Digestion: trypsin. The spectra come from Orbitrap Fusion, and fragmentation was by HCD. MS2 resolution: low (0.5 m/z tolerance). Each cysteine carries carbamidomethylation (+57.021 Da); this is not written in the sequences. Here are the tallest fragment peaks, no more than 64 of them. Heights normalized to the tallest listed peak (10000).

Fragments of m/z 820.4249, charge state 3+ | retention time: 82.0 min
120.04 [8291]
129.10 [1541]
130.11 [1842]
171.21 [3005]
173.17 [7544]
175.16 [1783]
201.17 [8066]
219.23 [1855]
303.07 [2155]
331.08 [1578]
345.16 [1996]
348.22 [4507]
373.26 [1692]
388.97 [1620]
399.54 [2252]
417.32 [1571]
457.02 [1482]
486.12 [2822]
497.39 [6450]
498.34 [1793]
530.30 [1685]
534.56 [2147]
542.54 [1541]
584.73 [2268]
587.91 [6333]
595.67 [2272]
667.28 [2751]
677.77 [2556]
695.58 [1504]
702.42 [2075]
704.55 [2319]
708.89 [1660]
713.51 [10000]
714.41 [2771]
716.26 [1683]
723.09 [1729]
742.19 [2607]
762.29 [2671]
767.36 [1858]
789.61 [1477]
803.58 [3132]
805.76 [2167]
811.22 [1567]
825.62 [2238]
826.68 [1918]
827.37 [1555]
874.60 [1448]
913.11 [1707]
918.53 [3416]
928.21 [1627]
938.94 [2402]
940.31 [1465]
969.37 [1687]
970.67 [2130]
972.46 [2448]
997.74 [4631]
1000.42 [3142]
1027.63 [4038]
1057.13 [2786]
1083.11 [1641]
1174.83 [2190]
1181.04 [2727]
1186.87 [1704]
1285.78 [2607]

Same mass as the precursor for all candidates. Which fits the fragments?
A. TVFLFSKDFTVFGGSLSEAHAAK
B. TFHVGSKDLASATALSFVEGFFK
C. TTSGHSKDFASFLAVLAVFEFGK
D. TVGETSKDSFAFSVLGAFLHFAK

A, sequence TVFLFSKDFTVFGGSLSEAHAAK. Matching the b and y ions to the spectrum gives 17 for A, 4 for B, 3 for C and 5 for D.

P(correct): 99%
Peak annotations: y7 713.51; immonium F 120.04; b2 201.17; a2 173.17; y5 497.39; y12++ 587.91; b3 348.22; y11 1027.63; y19++ 1000.42; y7 M+1 714.41; b11 1285.78; y12 1174.83; y10 970.67; y5 M+1 498.34